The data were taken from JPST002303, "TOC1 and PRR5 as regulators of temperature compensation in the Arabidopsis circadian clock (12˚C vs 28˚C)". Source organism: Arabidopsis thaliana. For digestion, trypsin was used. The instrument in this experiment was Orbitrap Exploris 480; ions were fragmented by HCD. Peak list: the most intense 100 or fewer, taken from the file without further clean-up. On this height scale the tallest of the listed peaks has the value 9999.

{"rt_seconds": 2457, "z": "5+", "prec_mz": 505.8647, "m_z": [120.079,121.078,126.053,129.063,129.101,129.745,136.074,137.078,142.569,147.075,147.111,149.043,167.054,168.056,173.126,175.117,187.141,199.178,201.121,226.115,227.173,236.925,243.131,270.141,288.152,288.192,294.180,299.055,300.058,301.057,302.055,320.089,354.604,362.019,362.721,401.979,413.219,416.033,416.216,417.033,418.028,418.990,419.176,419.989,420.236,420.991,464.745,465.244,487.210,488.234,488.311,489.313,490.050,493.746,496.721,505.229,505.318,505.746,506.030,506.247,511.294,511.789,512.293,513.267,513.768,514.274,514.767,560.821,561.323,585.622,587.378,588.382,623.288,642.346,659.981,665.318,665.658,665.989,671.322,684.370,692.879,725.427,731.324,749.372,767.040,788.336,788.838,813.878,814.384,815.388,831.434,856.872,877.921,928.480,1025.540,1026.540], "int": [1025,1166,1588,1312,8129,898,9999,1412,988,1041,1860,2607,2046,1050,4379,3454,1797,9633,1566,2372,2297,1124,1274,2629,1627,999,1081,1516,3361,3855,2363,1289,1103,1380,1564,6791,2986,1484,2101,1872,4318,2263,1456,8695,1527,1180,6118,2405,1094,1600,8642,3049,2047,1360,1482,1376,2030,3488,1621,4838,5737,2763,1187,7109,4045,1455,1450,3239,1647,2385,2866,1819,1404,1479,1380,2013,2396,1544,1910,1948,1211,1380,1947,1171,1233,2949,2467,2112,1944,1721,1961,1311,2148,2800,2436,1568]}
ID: IISSIEQKEESRGNDDHVSLIR
Confidence: highly likely
Modified residues: none
Elemental formula: C105H177N33O39
Monoisotopic mass: 2524.2881 Da
Mass error: -0.4 ppm
Share of listed intensity explained: 20%
Cleavages seen: 10 of 21
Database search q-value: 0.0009
Measured neutral mass: 2524.287 Da
Residues the ladder does not order: S3-I5, E6-Q7, E10-D15, S19-I21
Peak labels: 175.117 -> y1 | 199.178 -> a2 | 227.173 -> b2 | 362.721 -> y6++ | 420.236 -> y7++ | 488.311 -> y4 | 489.313 -> y4 13C | 585.622 -> y15+++ | 587.378 -> y5 | 588.382 -> y5 13C | 671.322 -> y17+++ | 749.372 -> y13++ | 767.040 -> y20+++ | 813.878 -> y14++ | 814.384 -> y14++ 13C | 877.921 -> y15++